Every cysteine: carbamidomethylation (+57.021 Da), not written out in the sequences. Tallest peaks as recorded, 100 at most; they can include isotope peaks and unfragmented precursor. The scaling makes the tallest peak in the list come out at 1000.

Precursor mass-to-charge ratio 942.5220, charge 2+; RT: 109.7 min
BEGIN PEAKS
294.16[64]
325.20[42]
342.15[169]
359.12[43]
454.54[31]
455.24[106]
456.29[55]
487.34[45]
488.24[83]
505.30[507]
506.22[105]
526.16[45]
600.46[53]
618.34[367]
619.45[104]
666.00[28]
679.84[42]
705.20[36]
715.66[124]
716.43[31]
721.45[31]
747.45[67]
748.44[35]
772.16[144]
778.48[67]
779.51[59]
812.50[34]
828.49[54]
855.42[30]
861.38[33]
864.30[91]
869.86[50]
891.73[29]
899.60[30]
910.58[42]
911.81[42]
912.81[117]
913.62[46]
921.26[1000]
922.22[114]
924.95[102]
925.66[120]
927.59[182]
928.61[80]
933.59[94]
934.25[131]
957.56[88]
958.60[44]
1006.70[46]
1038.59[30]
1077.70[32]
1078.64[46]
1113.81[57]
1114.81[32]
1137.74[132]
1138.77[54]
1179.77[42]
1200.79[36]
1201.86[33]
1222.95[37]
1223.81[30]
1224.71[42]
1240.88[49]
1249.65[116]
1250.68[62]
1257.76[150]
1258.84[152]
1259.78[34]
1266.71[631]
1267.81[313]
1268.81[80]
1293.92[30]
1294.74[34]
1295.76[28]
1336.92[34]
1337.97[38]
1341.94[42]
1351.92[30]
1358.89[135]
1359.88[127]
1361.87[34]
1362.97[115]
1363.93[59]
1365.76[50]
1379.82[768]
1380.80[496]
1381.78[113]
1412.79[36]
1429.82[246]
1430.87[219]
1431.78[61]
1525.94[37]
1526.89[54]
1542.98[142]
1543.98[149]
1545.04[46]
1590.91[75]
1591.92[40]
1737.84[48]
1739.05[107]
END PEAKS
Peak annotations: y2 (294.16), b3-NH3 (325.20), b3 (342.15), b4 (455.24), y4-H2O (487.34), y4-NH3 (488.24), y4 (505.30), y4 13C (506.22), y5-H2O (600.46), y5 (618.34), y5 13C (619.45), y13 2+ (715.66), y6 (747.45), y6 13C (748.44), y14 2+ (772.16), y15 2+ (828.49), y16 2+ (864.30), b9-NH3 (910.58), b9 (927.59), b9 13C (928.61), p-H2O 2+ (933.59), y8 (957.56), y8 13C (958.60), b10-H2O (1006.70), y9 (1113.81), y9 13C (1114.81), b11 (1137.74), b11 13C (1138.77), y10 (1200.79), y10 13C (1201.86), b12-NH3 (1249.65), b12-NH3 13C (1250.68), y11 (1257.76), b12 (1266.71), b12 13C (1267.81), y12 (1358.89), y12 13C (1359.88), b13-H2O (1361.87), b13 (1379.82), b13 13C (1380.80), y13-NH3 (1412.79), y13 (1429.82), y13 13C (1430.87), y14-NH3 (1525.94), y14 (1542.98), y14 13C (1543.98), b15 (1590.91), b15 13C (1591.92), b16 (1737.84)
Candidate: [+43.0058]-NAIIATGSRPIELPNFK (confidence 85%)
PTMs: carbamylation on the N-terminus; Precursor mass error: +1.6 ppm; Bonds covered: 14 of 16; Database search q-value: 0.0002; Protein's organism: Bacillus subtilis; Observed mass: 1883.029 Da; Stretches of unproven order: P10-I11, P14-N15

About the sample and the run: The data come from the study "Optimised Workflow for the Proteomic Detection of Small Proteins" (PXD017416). This one is from Bacillus subtilis subsp. subtilis str. 168. Protease: trypsin. Note that fragmentation was by CID. Fragment masses are of low resolution, good to about 0.5 m/z.